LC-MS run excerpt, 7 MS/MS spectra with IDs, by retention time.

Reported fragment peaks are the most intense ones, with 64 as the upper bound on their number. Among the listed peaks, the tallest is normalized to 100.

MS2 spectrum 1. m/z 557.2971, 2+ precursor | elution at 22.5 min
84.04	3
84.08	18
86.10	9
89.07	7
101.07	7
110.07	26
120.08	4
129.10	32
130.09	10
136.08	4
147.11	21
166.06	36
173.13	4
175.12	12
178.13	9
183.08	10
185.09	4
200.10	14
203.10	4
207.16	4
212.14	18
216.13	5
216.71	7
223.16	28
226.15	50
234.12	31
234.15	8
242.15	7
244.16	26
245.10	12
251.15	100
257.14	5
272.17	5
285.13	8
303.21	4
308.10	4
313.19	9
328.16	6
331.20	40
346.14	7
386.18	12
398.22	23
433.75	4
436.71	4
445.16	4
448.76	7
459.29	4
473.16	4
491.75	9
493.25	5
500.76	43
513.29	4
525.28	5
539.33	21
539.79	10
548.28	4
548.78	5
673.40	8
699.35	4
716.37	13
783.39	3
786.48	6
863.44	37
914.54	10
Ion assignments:
* 147.11 = y1 +K
* 234.15 = y2 +S
* 331.20 = y3 +P
* 459.29 = y4 +K
* 716.37 = y6 +C(cam)P
* 863.44 = y7 +F
* 500.76 = y8++ +H
* 251.15 = b2 +LH
* 398.22 = b3 +F
* 328.16 = b5++ +C(cam)P
* 783.39 = b6 +K
* 129.10 = y1-H2O
* 130.09 = y1-NH3
* 216.13 = y2-H2O
* 313.19 = y3-H2O
* 699.35 = y6-NH3
* 491.75 = y8-H2O++
* 223.16 = a2
* 548.28 = p-H2O++
* 548.78 = p-NH3++
* 185.09 = internal PS
* 226.15 = internal PK
* 257.14 = internal HF-CO
* 285.13 = internal HF
* 308.10 = internal FC(cam)
* 386.18 = internal C(cam)PK
* 445.16 = internal HFC(cam)
* 84.08 = imm(K-NH3)
* 86.10 = imm(L/I)
* 110.07 = imm(H)
* 120.08 = imm(F)
Match: LHFC(cam)PKPSK (near certain)
Molecular formula: C51H80N14O12S

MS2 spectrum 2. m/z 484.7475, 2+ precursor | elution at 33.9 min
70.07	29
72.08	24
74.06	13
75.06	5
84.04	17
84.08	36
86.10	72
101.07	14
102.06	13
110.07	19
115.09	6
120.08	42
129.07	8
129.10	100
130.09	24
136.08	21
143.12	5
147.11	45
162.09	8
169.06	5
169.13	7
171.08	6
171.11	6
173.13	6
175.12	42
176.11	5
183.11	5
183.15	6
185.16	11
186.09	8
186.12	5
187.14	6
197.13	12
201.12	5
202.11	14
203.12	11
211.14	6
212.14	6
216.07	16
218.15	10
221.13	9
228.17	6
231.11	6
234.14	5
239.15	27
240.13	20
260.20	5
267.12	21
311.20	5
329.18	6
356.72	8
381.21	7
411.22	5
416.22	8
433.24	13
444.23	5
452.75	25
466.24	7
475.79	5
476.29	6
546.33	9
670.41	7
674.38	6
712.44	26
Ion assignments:
* 147.11 = y1 +K
* 218.15 = y2 +A
* 433.24 = y4 +SQ
* 546.33 = y5 +L
* 674.38 = y6 +Q
* 129.10 = y1-H2O
* 130.09 = y1-NH3
* 201.12 = y2-NH3
* 329.18 = y3-NH3
* 231.11 = b2-CH4SO
* 267.12 = a2
* 452.75 = p-CH4SO++
* 84.04 = imm(Q-NH3)
* 84.08 = imm(K-NH3)
* 86.10 = imm(L/I)
* 101.07 = imm(Q)
* 120.08 = imm(F)
Match: M(ox)FQLSQAK (near certain)
Molecular formula: C42H69N11O13S

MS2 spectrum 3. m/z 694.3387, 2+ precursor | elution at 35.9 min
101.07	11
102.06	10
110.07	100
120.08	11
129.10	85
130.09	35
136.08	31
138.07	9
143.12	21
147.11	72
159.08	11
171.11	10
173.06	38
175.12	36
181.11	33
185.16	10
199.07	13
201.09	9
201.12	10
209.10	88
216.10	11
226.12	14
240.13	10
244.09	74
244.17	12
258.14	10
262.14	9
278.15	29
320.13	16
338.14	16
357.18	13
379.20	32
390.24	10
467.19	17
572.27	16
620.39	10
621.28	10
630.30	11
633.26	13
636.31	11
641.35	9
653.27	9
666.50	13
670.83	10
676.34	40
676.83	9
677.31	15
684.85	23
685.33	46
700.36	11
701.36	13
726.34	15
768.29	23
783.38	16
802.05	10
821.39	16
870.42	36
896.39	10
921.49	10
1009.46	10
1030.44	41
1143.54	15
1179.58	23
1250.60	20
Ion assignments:
* 147.11 = y1 +K
* 278.15 = y2 +M
* 379.20 = y3 +T
* 620.39 = y5 +KI
* 921.49 = y7 +WD
* 1179.58 = y9 +EE
* 1250.60 = y10 +A
* 209.10 = b2 +HA
* 338.14 = b3 +E
* 467.19 = b4 +E
* 653.27 = b5 +W
* 768.29 = b6 +D
* 896.39 = b7 +K
* 1009.46 = b8 +I
* 621.28 = b10++ +TM
* 129.10 = y1-H2O
* 130.09 = y1-NH3
* 320.13 = b3-H2O
* 181.11 = a2
* 685.33 = p-H2O++
* 201.09 = internal AE
* 102.06 = imm(E)
* 110.07 = imm(H)
Match: HAEEWDKITMK (near certain)
Molecular formula: C61H94N16O19S

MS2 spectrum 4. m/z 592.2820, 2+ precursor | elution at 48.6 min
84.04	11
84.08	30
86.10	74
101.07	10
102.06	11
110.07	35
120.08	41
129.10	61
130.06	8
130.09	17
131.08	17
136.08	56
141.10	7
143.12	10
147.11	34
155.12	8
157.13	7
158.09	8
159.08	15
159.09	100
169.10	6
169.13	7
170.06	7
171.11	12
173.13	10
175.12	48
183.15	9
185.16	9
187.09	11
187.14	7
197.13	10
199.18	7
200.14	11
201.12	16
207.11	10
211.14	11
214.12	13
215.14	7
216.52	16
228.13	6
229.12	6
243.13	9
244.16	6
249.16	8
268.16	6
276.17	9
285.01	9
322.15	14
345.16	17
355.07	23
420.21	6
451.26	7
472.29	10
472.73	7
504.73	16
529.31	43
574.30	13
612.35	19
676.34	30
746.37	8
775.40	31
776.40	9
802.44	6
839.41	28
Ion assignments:
* 175.12 = y1 +R
* 276.17 = y2 +T
* 472.29 = y4 +PV
* 529.31 = y5 +G
* 676.34 = y6 +M(ox)
* 839.41 = y7 +Y
* 420.21 = y7++
* 159.08 = b2 +SA
* 345.16 = b3 +W
* 158.09 = y1-NH3
* 612.35 = y6-CH4SO
* 775.40 = y7-CH4SO
* 504.73 = y8-NH3++
* 131.08 = a2
* 136.08 = imm(Y)
* 159.09 = imm(W)
Match: SAWYM(ox)GPVTR (near certain)
Molecular formula: C53H78N14O15S

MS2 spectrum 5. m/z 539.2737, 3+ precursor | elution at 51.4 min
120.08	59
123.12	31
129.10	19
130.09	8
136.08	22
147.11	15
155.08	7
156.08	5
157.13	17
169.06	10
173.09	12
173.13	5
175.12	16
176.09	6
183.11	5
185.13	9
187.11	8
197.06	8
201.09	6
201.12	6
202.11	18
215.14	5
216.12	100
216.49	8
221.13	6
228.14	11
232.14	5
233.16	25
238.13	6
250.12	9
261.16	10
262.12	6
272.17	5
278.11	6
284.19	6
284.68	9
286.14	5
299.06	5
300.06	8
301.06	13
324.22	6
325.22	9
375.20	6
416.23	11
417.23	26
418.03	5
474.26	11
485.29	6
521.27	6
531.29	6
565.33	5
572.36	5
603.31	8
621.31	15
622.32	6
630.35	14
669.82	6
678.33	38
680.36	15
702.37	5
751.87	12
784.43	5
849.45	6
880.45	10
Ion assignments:
* 175.12 = y1 +R
* 272.17 = y2 +P
* 784.43 = y7
* 474.26 = y8++ +Y
* 621.31 = y10++ +YM
* 678.33 = y11++ +N
* 751.87 = y12++ +F
* 261.16 = b2 +LF
* 375.20 = b3 +N
* 669.82 = y11-NH3++
* 233.16 = a2
* 120.08 = imm(F)
* 136.08 = imm(Y)
Match: LFNYMYSTAPRPR (near certain)
Molecular formula: C74H110N20O19S

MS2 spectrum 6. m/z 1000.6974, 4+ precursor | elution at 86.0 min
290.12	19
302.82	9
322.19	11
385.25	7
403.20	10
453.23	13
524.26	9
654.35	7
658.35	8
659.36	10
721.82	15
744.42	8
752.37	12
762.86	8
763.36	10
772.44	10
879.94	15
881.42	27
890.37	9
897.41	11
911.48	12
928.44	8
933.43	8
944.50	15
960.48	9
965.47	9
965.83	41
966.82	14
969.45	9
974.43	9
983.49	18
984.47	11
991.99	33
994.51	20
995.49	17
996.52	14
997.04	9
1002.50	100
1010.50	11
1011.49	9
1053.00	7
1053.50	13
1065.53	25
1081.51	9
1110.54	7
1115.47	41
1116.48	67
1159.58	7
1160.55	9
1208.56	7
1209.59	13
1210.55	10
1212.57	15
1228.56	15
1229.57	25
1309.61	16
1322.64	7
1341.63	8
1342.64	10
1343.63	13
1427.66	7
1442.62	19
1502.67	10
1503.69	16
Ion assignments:
* 322.19 = y2 +FR
* 453.23 = y3 +M
* 524.26 = y4 +A
* 752.37 = y6 +DL
* 881.42 = y7 +E
* 994.51 = y8 +L
* 1065.53 = y9 +A
* 1212.57 = y10 +M(ox)
* 1427.66 = y12 +SQ
* 762.86 = y13++ +P
* 290.12 = b3 +M(ox)AA
* 403.20 = b4 +I
* 933.43 = b9
* 1160.55 = b11 +NL
* 763.36 = y13++ 13C
Match: M(ox)AAISESNINLC(cam)GSHC(cam)GVSIGEDGPSQM(ox)ALEDLAMFR (very likely)
Molecular formula: C163H263N47O60S5
Probable co-eluting peptide: LLSALC(cam)ILPQPEDMNER (2+), giving b4 385.25, b6 658.35, y7 890.37, y9 1115.47, y10 1228.56, y11 1341.63

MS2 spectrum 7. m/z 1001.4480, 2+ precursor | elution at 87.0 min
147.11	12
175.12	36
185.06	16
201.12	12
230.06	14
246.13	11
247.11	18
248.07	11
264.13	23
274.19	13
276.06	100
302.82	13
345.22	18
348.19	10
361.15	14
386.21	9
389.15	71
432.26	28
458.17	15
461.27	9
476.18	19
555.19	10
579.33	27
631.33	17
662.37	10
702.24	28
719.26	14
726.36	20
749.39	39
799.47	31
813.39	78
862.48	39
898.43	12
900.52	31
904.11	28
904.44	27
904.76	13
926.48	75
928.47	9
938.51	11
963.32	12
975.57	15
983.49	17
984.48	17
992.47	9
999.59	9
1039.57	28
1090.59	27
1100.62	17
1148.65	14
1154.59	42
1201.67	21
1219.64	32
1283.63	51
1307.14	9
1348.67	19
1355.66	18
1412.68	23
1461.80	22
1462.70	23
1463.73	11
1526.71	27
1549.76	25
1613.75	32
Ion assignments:
* 175.12 = y1 +R
* 274.19 = y2 +V
* 345.22 = y3 +A
* 432.26 = y4 +S
* 579.33 = y5 +F
* 726.36 = y6 +M(ox)
* 813.39 = y7 +S
* 926.48 = y8 +L
* 1039.57 = y9 +I
* 1154.59 = y10 +D
* 1283.63 = y11 +E
* 1412.68 = y12 +E
* 1526.71 = y13 +N
* 1613.75 = y14 +S
* 276.06 = b2 +C(cam)D
* 389.15 = b3 +L
* 476.18 = b4 +S
* 719.26 = b6 +NE
* 963.32 = b8 +ED
* 662.37 = y6-CH4SO
* 749.39 = y7-CH4SO
* 862.48 = y8-CH4SO
* 1090.59 = y10-CH4SO
* 1219.64 = y11-CH4SO
* 1348.67 = y12-CH4SO
* 458.17 = b4-H2O
* 702.24 = b6-NH3
* 248.07 = a2
* 361.15 = a3
* 201.12 = internal LS
Match: C(cam)DLSNEEDILSM(ox)FSAVR (near certain)
Molecular formula: C82H132N22O32S2

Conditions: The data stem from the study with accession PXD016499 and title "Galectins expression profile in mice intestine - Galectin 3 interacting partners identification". Species sampled: Mus musculus. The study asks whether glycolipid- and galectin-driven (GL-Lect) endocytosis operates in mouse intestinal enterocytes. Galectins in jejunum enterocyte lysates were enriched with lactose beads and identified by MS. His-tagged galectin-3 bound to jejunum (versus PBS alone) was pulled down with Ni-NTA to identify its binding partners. Recorded for this sample: strain: C57BL/6; material: jejunum enterocytes. The enzyme used for digestion was trypsin. Fragmentation mode: HCD.